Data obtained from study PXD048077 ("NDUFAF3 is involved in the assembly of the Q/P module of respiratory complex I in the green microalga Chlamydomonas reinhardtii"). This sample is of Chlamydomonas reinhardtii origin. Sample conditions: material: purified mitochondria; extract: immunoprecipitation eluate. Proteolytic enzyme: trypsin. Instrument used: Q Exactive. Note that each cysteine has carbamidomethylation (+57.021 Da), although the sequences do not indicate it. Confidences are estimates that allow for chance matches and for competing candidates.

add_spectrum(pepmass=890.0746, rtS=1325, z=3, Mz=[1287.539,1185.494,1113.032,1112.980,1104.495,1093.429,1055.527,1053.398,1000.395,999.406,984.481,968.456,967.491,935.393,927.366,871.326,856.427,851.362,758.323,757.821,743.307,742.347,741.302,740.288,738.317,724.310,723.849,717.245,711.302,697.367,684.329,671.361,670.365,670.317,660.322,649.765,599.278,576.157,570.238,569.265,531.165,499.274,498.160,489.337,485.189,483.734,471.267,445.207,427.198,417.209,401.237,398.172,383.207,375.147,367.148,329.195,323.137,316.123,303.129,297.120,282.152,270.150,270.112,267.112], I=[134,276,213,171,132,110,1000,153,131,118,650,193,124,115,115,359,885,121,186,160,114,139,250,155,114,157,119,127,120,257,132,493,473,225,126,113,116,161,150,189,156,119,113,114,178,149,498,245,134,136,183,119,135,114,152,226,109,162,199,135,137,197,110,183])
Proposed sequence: AASSQPGAGGGGDGNMQAVAQGEGAAAAGPR (0.90)
Elemental formula: C105H170N38O42S
Calculated mass: 2667.2056 Da
Precursor error: -1.3 ppm
Intensity explained: 39%
Cleavages seen: 9 of 30
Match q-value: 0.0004
Source protein: Uncharacterized protein (CHLRE_02g145452v5, A8J0V9)
Residues: 276-306
Protein's organism: Chlamydomonas reinhardtii
Measured neutral mass: 2667.202 Da
Order not shown by the fragments: A1-Q5, P6-G7, G9-V19, G22-E23, G24-A26, G29-R31
What each peak is: 303.13: int SSQ, 329.20: y3, 383.21: y4-NH3, 417.21: a5, 427.20: b5-H2O, 445.21: b5, 471.27: y5, 483.73: y11-H2O++, 599.28: b7, 670.32: b8, 670.37: y8, 856.43: y10, 984.48: y11, 1055.53: y12